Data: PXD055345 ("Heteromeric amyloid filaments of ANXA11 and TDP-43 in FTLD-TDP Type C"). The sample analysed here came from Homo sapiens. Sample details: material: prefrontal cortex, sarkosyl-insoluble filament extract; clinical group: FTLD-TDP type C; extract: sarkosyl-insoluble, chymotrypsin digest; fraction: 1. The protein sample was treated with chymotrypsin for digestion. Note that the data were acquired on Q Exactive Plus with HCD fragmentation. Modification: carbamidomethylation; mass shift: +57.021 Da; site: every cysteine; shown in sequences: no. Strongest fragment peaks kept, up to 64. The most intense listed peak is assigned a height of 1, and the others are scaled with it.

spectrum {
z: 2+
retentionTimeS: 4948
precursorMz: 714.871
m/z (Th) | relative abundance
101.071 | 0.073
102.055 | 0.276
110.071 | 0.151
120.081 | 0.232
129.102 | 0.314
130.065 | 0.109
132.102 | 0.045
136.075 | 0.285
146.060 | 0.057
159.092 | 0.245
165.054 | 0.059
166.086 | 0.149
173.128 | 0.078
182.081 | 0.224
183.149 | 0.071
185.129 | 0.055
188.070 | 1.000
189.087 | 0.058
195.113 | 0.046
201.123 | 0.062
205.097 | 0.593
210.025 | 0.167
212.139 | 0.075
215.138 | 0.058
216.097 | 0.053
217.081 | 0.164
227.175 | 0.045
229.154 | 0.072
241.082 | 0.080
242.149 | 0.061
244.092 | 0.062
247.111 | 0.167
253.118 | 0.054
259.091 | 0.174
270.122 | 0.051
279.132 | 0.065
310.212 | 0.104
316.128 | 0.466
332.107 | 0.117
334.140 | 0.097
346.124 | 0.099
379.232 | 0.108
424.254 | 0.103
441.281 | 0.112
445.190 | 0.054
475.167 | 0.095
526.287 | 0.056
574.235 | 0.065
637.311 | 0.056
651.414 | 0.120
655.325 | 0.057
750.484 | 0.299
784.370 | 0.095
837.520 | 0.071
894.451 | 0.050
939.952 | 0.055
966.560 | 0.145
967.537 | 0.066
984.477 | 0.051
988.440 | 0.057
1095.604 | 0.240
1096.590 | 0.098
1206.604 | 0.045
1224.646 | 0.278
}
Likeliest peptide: KALQPIVSEEEW
Chance of being right: 99%
Other possibilities: nothing close
PTMs: none
Formula: C65H101N15O21
Calculated monoisotopic mass: 1427.7296 Da
Matched intensity: 41%
Bond coverage: 7 of 11
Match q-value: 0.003
Precursor neutral mass: 1427.727 Da
Order not shown by the fragments: K1-Q4, P5-I6
Ion assignments: 205.097 = y1 | 316.128 = y2-H2O | 750.484 = b7 | 1224.646 = b11 | 102.055 = Imm-E | 159.092 = Imm-W | 1095.604 = b10 | 966.560 = b9 | 651.414 = b6 | 441.281 = b4 | 310.212 = PIV internal | 424.254 = b4-NH3 | 346.124 = SEE internal | 334.140 = y2 | 475.167 = SEEE internal | 101.071 = Imm-Q | 837.520 = b8 | 655.325 = PIVSEE internal | 526.287 = PIVSE internal | 445.190 = VSEE internal